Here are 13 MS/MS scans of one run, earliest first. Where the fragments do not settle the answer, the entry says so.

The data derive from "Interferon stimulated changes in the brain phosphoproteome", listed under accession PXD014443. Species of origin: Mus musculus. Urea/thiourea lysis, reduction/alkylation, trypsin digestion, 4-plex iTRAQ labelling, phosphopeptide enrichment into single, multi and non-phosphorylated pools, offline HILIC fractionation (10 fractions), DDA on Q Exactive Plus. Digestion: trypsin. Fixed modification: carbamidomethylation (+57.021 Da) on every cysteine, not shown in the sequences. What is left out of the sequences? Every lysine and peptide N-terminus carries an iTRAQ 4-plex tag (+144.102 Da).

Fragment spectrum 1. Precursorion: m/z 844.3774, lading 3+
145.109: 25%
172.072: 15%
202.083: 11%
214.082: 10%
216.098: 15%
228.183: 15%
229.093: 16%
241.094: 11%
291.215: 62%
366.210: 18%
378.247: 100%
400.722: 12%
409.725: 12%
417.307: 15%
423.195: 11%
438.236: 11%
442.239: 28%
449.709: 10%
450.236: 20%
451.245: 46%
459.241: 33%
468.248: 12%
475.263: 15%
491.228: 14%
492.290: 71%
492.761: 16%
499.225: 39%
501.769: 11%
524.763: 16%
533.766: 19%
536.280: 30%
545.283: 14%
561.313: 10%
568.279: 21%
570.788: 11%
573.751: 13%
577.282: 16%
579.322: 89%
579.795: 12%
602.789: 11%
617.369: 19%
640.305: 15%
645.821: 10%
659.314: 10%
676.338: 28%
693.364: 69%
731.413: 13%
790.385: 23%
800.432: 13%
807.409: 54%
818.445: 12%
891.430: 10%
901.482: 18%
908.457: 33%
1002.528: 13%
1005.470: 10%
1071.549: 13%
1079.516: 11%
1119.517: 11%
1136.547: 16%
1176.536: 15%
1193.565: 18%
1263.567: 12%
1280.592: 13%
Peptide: KMS(ph)GGSTM(ox)SSGGGNTNNSNSK (99%)
Fragment annotation:
* 145.109 = whole tag
* 172.072 = int(GN)
* 202.083 = int(NS)
* 216.098 = int(NT)
* 229.093 = int(NN)
* 291.215 = y1
* 366.210 = b5-H3PO4 2+
* 378.247 = y2
* 409.725 = b6-H3PO4 2+
* 417.307 = b1
* 449.709 = b6-H2O 2+
* 475.263 = y3-NH3
* 492.290 = y3
* 533.766 = b8-H3PO4 2+
* 561.313 = y4-H2O
* 573.751 = b8-H2O 2+
* 577.282 = b9-H3PO4 2+
* 579.322 = y4
* 617.369 = b3-H3PO4
* 676.338 = y5-NH3
* 693.364 = y5
* 731.413 = b5-H3PO4
* 790.385 = y6-NH3
* 807.409 = y6
* 818.445 = b6-H3PO4
* 891.430 = y7-NH3
* 908.457 = y7
* 1005.470 = y8-NH3
* 1079.516 = y9
* 1119.517 = y10-NH3
* 1136.547 = y10
* 1176.536 = y11-NH3
* 1193.565 = y11
* 1263.567 = y12-NH3
* 1280.592 = y12

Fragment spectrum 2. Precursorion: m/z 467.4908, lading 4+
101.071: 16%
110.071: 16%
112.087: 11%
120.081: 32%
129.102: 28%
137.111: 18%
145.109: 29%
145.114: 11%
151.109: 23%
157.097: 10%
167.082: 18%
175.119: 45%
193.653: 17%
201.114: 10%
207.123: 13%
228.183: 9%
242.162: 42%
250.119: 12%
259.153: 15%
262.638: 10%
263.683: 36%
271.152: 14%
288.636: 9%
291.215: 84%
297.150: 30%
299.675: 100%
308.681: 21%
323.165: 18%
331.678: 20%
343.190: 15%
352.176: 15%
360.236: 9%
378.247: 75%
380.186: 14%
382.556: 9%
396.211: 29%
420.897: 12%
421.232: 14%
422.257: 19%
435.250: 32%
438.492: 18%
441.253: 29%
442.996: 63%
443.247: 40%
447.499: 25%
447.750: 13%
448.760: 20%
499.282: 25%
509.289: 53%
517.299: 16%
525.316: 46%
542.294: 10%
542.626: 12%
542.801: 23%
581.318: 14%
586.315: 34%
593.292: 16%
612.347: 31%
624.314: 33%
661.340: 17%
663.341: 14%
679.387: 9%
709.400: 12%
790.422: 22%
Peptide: RLS(ph)DSSTKDSMK (98%)
Fragment annotation:
* 112.087 = immonium R-NH3
* 145.109 = whole tag
* 151.109 = b1 2+
* 242.162 = b3-H3PO4 2+
* 291.215 = y1
* 299.675 = b4-H3PO4 2+
* 343.190 = b5-H3PO4 2+
* 422.257 = y2
* 442.996 = parent-H3PO4 4+
* 443.247 = parent-H3PO4 4+ isotope
* 448.760 = y5 2+
* 499.282 = y6 2+
* 509.289 = y3
* 542.801 = y7 2+
* 586.315 = y8 2+
* 624.314 = y4

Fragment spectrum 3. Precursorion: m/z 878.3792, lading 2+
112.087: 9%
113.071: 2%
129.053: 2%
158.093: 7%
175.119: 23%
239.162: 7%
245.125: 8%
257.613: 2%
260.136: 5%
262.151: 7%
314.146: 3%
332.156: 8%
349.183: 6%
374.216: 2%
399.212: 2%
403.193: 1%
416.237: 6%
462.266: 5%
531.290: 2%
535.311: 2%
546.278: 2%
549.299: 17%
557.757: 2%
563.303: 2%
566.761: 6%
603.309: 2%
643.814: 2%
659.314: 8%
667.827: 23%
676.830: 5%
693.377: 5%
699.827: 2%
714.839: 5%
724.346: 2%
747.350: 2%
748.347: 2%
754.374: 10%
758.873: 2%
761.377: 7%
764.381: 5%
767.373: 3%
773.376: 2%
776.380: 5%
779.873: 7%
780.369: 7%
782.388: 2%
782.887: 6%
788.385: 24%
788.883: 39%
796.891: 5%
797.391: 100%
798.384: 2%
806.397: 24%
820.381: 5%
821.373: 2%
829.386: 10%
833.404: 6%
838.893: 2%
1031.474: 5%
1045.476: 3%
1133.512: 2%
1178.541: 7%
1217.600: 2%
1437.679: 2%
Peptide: DRFSNS(ph)M(ox)ESLSSR (95%)
Fragment annotation:
* 112.087 = immonium R-NH3
* 158.093 = y1-NH3
* 175.119 = y1
* 245.125 = y2-NH3
* 260.136 = b1
* 262.151 = y2
* 332.156 = y3-NH3
* 349.183 = y3
* 399.212 = b2-NH3
* 416.237 = b2
* 462.266 = y4
* 531.290 = y5-H2O
* 535.311 = a3
* 546.278 = b3-NH3
* 549.299 = y5
* 563.303 = b3
* 699.827 = y12-H3PO4 2+
* 747.350 = b5-NH3
* 761.377 = y7-CH4SO
* 764.381 = b5
* 829.386 = parent-H3PO4 2+
* 833.404 = b6-H3PO4

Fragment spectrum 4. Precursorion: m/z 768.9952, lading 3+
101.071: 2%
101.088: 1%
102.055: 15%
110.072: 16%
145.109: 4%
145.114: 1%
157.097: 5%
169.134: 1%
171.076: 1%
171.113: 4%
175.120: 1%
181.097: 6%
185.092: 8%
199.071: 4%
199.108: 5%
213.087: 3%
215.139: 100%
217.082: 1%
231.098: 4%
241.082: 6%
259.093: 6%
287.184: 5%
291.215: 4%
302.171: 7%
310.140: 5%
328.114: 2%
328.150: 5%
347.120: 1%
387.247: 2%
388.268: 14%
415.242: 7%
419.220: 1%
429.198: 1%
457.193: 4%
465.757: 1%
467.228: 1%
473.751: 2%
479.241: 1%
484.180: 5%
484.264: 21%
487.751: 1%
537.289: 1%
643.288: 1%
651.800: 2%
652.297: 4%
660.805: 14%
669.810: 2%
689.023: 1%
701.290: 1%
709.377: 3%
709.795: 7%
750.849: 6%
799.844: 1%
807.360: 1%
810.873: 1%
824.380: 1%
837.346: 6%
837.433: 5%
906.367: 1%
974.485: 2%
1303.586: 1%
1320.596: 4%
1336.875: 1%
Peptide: AAQS(ph)PQQHSSGDPTEEESPV (99%)
Fragment annotation:
* 101.071 = immonium Q
* 102.055 = immonium E
* 110.072 = immonium H
* 145.109 = whole tag
* 157.097 = int(SP-CO)
* 171.113 = int(PT-CO)
* 181.097 = int(PT-H2O)
* 185.092 = int(SP)
* 199.071 = int(ES-H2O)
* 199.108 = int(PT)
* 213.087 = int(DP)
* 215.139 = y2
* 217.082 = int(ES)
* 231.098 = int(TE)
* 241.082 = int(EE-H2O)
* 259.093 = int(EE)
* 287.184 = b2
* 302.171 = y3
* 310.140 = int(PTE-H2O)
* 328.150 = int(PTE)
* 347.120 = int(SSGD)
* 387.247 = a3
* 415.242 = b3
* 457.193 = int(PTEE)
* 484.264 = b4-H3PO4
* 487.751 = b8-H3PO4 2+
* 660.805 = b12-H3PO4 2+
* 709.377 = b6-H3PO4
* 709.795 = b12 2+
* 799.844 = b14-H2O 2+
* 807.360 = b6
* 824.380 = b15-H3PO4 2+
* 837.433 = b7-H3PO4
* 974.485 = b8-H3PO4
* 1320.596 = b12-H3PO4

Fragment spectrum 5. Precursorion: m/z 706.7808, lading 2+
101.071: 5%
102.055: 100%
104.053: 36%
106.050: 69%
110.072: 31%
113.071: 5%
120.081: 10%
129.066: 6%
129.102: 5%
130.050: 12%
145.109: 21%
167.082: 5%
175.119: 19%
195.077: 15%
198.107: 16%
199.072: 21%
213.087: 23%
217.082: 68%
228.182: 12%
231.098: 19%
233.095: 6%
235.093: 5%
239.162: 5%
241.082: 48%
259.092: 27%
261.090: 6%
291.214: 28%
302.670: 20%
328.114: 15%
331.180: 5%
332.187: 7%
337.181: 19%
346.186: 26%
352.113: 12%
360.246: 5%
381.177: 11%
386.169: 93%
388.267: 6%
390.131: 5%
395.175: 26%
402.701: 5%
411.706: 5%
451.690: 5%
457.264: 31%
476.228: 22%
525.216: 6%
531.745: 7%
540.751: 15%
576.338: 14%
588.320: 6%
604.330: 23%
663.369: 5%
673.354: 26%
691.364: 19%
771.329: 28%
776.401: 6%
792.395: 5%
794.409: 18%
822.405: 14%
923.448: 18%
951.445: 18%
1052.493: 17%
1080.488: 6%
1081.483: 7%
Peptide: RSS(ph)FSMEEES (60%) or RS(ph)SFSMEEES (35%)
Fragment annotation (top candidate):
* 102.055 = immonium E
* 104.053 = immonium M
* 106.050 = y1
* 120.081 = immonium F
* 145.109 = whole tag
* 217.082 = y2-H2O
* 231.098 = int(EE-CO)
* 233.095 = int(ME-CO)
* 235.093 = y2
* 241.082 = int(EE-H2O)
* 259.092 = int(EE)
* 261.090 = int(ME)
* 346.186 = b5-H3PO4 2+
* 360.246 = a2
* 386.169 = b5-H2O 2+
* 390.131 = int(MEE)
* 395.175 = b5 2+
* 411.706 = b6-H3PO4 2+
* 451.690 = b6-H2O 2+
* 457.264 = b3-H3PO4
* 476.228 = b7-H3PO4 2+
* 525.216 = b7 2+
* 540.751 = b8-H3PO4 2+
* 604.330 = b4-H3PO4
* 691.364 = b5-H3PO4
* 771.329 = b5-H2O
* 822.405 = b6-H3PO4
* 951.445 = b7-H3PO4
* 1080.488 = b8-H3PO4
* 1081.483 = b8-H3PO4 isotope

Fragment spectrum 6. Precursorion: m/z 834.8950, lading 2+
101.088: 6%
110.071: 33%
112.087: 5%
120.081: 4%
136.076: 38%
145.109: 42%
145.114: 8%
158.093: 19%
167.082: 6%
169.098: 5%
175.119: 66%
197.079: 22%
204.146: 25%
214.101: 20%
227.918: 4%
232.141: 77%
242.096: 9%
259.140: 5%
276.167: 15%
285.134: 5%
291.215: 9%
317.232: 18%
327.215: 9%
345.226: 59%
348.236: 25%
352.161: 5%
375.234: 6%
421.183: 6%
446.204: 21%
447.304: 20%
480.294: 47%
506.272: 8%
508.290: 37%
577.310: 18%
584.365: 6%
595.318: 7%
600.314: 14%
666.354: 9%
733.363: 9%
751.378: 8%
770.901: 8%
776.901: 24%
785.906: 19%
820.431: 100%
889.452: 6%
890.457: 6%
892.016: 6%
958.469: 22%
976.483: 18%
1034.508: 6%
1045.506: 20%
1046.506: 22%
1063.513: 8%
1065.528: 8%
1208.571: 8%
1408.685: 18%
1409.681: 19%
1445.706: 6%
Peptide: SLYSSS(ph)PGGAYVTR (90%) or SLYSS(ph)SPGGAYVTR (5%)
Fragment annotation (top candidate):
* 112.087 = immonium R-NH3
* 136.076 = immonium Y
* 145.109 = whole tag
* 158.093 = y1-NH3
* 175.119 = y1
* 204.146 = a1
* 232.141 = b1
* 259.140 = y2-NH3
* 276.167 = y2
* 317.232 = a2
* 327.215 = b2-H2O
* 345.226 = b2
* 375.234 = y3
* 446.204 = int(PGGAY)
* 480.294 = a3
* 508.290 = b3
* 577.310 = b4-H2O
* 595.318 = b4
* 666.354 = y6
* 751.378 = b6-H3PO4
* 785.906 = parent-H3PO4 2+
* 820.431 = y8
* 889.452 = y9-H3PO4
* 890.457 = y9-H3PO4 isotope
* 976.483 = y10-H3PO4
* 1063.513 = y11-H3PO4

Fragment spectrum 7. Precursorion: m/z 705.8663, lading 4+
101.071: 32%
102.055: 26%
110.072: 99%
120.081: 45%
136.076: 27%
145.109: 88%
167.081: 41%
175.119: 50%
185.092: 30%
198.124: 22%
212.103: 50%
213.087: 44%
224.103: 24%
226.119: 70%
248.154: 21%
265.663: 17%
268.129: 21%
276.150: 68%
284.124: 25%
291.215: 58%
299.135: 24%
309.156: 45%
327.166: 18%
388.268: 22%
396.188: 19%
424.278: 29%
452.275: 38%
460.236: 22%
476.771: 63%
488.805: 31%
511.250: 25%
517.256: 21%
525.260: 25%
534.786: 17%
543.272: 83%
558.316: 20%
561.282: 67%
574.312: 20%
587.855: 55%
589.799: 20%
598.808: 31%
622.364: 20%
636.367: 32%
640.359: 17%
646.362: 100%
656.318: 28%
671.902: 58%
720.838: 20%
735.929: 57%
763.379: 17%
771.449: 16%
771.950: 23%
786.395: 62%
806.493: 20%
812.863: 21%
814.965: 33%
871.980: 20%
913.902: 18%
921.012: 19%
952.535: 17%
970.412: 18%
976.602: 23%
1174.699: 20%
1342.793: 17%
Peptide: MPSTPQPPNSAGAVS(ph)PTGIKNEK (99%)
Fragment annotation:
* 101.071 = immonium Q
* 102.055 = immonium E
* 145.109 = whole tag
* 248.154 = a1
* 276.150 = b1
* 291.215 = y1
* 299.135 = int(PNS)
* 309.156 = int(PPN)
* 327.166 = int(TPQ)
* 396.188 = int(PPNS)
* 460.236 = b3
* 488.805 = y6 2+
* 511.250 = int(PSTPQ)
* 543.272 = b4-H2O
* 561.282 = b4
* 587.855 = y8 2+
* 622.364 = y9-H3PO4 2+
* 671.902 = y10-H3PO4 2+
* 735.929 = y12-H3PO4 2+
* 771.449 = y13-H3PO4 2+
* 771.950 = y13-H3PO4 2+ isotope
* 786.395 = b6
* 806.493 = y4
* 814.965 = y14-H3PO4 2+
* 871.980 = y15-H3PO4 2+
* 976.602 = y6
* 1174.699 = y8
* 1342.793 = y10-H3PO4

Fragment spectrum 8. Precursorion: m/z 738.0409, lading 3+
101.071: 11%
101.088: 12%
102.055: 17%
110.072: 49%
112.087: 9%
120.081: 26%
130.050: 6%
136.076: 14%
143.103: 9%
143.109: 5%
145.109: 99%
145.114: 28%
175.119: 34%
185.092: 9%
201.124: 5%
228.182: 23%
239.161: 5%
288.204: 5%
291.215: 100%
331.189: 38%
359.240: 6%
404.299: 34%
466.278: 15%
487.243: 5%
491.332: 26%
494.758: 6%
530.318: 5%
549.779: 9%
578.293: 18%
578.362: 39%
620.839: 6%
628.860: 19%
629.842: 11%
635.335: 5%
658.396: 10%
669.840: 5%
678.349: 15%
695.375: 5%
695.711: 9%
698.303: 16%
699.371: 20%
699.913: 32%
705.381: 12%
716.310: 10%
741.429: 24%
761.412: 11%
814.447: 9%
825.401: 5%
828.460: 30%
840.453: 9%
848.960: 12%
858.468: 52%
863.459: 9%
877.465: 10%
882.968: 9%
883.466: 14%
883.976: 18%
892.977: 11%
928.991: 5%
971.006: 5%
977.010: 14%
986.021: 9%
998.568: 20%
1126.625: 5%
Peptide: WSS(ph)NDKQGLSYSSLK (80%) or WS(ph)SNDKQGLSYSSLK (15%)
Fragment annotation (top candidate):
* 101.071 = immonium Q
* 136.076 = immonium Y
* 145.109 = whole tag
* 291.215 = y1
* 331.189 = b1
* 404.299 = y2
* 487.243 = b3-H3PO4
* 491.332 = y3
* 494.758 = b6-H3PO4 2+
* 578.362 = y4
* 699.913 = y10 2+
* 705.381 = parent-H3PO4 3+
* 716.310 = b5-H3PO4
* 741.429 = y5
* 814.447 = y12 2+
* 828.460 = y6
* 848.960 = y13-H3PO4 2+
* 998.568 = y8
* 1126.625 = y9

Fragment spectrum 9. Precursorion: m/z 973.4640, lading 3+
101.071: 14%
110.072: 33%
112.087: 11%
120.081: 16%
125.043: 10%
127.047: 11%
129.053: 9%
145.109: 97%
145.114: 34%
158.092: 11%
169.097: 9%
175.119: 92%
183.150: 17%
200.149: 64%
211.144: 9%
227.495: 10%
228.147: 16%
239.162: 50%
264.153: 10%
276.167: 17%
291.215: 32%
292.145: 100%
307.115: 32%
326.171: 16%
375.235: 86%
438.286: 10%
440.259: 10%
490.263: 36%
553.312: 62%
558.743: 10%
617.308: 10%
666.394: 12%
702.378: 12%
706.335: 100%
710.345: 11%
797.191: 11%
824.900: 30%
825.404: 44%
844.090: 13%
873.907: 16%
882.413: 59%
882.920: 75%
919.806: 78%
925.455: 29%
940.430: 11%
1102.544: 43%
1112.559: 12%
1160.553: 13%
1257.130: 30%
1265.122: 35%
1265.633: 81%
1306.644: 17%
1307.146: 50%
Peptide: M(ox)PIDLVIDDREGGSKS(ph)DSEDVTR (45%) or M(ox)PIDLVIDDREGGS(ph)KSDSEDVTR (40%)
Fragment annotation (top candidate):
* 112.087 = immonium R-NH3
* 145.109 = whole tag
* 158.092 = y1-NH3
* 175.119 = y1
* 264.153 = a1
* 276.167 = y2
* 292.145 = b1
* 326.171 = int(PID)
* 375.235 = y3
* 438.286 = b3-CH4SO
* 490.263 = y4
* 553.312 = b4-CH4SO
* 617.308 = b4
* 666.394 = b5-CH4SO
* 706.335 = y6
* 824.900 = y14-H3PO4 2+
* 825.404 = y14-H3PO4 2+ isotope
* 882.413 = y15-H3PO4 2+
* 882.920 = y15-H3PO4 2+ isotope
* 1102.544 = y19-H3PO4 2+
* 1265.122 = y22-H3PO4 2+
* 1265.633 = y22-H3PO4 2+ isotope
* 1306.644 = y11-H3PO4

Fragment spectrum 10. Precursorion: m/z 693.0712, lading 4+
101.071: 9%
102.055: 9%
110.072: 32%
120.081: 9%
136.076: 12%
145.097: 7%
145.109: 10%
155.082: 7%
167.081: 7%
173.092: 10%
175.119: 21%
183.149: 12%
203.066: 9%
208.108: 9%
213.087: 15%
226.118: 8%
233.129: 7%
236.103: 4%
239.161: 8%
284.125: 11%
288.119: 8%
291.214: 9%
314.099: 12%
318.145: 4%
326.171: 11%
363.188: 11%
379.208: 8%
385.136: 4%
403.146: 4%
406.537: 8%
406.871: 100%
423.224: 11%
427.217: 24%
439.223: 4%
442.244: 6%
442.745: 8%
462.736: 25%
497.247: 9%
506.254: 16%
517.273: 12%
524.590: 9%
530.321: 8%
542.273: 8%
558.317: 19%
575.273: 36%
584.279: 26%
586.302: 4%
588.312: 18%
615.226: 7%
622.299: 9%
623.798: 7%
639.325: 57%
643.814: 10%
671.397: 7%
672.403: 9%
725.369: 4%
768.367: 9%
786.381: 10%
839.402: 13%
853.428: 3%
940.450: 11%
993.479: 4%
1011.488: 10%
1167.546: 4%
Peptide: ETAAAHQAS(ph)SSPPIDAATAEPYGFR (45%) or ETAAAHQASSS(ph)PPIDAATAEPYGFR (40%) or ETAAAHQASS(ph)SPPIDAATAEPYGFR (10%)
Fragment annotation (top candidate):
* 101.071 = immonium Q
* 102.055 = immonium E
* 110.072 = immonium H
* 120.081 = immonium F
* 136.076 = immonium Y
* 145.097 = int(TA-CO)
* 145.109 = whole tag
* 155.082 = int(TA-H2O)
* 173.092 = int(TA)
* 175.119 = y1
* 318.145 = int(PYG)
* 326.171 = int(PID)
* 363.188 = b6 2+
* 379.208 = y3
* 423.224 = int(PPID)
* 427.217 = b7 2+
* 462.736 = b8 2+
* 497.247 = b9-H3PO4 2+
* 517.273 = b4
* 542.273 = y4
* 584.279 = b11-H3PO4 2+
* 588.312 = b5
* 622.299 = y5-NH3
* 639.325 = y5
* 725.369 = b6
* 768.367 = y6
* 839.402 = y7
* 853.428 = b7
* 940.450 = y8
* 993.479 = b9-H3PO4
* 1011.488 = y9
* 1167.546 = b11-H3PO4

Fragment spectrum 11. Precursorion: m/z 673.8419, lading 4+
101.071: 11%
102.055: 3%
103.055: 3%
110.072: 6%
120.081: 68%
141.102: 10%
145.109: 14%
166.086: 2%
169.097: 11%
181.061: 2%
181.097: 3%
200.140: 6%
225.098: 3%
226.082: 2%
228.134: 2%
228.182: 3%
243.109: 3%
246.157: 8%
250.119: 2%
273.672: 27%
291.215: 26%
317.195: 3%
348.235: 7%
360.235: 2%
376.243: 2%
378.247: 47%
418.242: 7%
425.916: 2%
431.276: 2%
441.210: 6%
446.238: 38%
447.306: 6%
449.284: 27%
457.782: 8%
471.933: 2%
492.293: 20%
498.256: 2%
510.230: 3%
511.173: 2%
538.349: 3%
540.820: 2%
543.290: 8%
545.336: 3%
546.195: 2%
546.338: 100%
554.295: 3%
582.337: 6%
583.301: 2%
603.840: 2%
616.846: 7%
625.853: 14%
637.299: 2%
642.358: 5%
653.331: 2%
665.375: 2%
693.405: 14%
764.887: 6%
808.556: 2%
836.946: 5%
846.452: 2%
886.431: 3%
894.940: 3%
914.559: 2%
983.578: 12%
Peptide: TAEPVKS(ph)PTS(ph)PTQNLFPASK (75%) or TAEPVKS(ph)PT(ph)SPTQNLFPASK (10%) or TAEPVKS(ph)PTSPT(ph)QNLFPASK (10%)
Fragment annotation (top candidate):
* 101.071 = immonium Q
* 102.055 = immonium E
* 120.081 = immonium F
* 141.102 = int(PA-CO)
* 145.109 = whole tag
* 169.097 = int(PA)
* 200.140 = int(NL-CO)
* 228.134 = int(NL)
* 243.109 = int(QN)
* 246.157 = b1
* 273.672 = y4 2+
* 291.215 = y1
* 317.195 = b2
* 360.235 = y2-H2O
* 378.247 = y2
* 418.242 = a3
* 431.276 = y3-H2O
* 441.210 = int(PTQN)
* 446.238 = b3
* 449.284 = y3
* 457.782 = b6 2+
* 492.293 = b7-H3PO4 2+
* 540.820 = b8-H3PO4 2+
* 543.290 = b4
* 546.338 = y4
* 554.295 = int(PTQNL)
* 642.358 = b5
* 693.405 = y5
* 894.940 = b14-H3PO4 2+
* 914.559 = b6
* 983.578 = b7-H3PO4

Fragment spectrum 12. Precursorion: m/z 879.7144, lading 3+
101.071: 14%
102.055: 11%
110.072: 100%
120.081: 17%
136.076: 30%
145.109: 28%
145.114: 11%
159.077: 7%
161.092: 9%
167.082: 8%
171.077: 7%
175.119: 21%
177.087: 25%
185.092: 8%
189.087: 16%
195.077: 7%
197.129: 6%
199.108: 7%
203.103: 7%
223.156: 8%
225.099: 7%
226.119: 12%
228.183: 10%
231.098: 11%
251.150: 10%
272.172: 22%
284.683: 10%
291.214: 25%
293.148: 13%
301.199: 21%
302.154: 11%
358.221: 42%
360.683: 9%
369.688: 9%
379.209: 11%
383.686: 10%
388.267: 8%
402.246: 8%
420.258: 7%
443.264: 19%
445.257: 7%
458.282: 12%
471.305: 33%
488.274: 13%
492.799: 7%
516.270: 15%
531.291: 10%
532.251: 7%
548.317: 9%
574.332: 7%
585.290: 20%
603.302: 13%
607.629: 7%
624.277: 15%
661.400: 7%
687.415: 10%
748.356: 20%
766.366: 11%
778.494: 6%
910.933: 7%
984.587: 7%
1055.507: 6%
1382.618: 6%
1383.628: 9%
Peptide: FSHSYLS(ph)DS(ph)DTEAKLTETSA (25%) or FSHSYLS(ph)DSDT(ph)EAKLTETSA (20%) or FSHSYLS(ph)DSDTEAKLT(ph)ETSA (15%) or FSHSYLS(ph)DSDTEAKLTET(ph)SA (15%)
Fragment annotation (top candidate):
* 102.055 = immonium E
* 110.072 = immonium H
* 120.081 = immonium F
* 136.076 = immonium Y
* 145.109 = whole tag
* 159.077 = y2-H2O
* 177.087 = y2
* 293.148 = b4-H2O 2+
* 302.154 = b4 2+
* 379.209 = b2
* 383.686 = b5 2+
* 488.274 = a3
* 516.270 = b3
* 532.251 = b8-H3PO4 2+
* 574.332 = int(TEAK)
* 585.290 = b4-H2O
* 603.302 = b4
* 748.356 = b5-H2O
* 766.366 = b5

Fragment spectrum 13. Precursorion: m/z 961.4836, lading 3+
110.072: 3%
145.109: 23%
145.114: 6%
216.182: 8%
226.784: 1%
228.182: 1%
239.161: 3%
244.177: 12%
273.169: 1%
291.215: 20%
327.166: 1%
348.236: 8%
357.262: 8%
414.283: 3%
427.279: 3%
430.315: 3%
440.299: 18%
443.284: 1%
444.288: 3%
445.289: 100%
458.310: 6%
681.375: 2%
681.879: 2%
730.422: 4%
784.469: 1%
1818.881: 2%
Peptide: VLTPTQVM(ox)NRPSSIS(ph)WDGLDPGK (35%) or VLTPTQVM(ox)NRPSS(ph)ISWDGLDPGK (30%) or VLTPTQVM(ox)NRPS(ph)SISWDGLDPGK (25%)
Fragment annotation (top candidate):
* 145.109 = whole tag
* 216.182 = a1
* 244.177 = b1
* 291.215 = y1
* 327.166 = int(PTQ)
* 348.236 = y2
* 357.262 = b2
* 427.279 = y3-H2O
* 430.315 = a3
* 440.299 = b3-H2O
* 445.289 = y3
* 458.310 = b3
* 730.422 = y6
* 784.469 = b6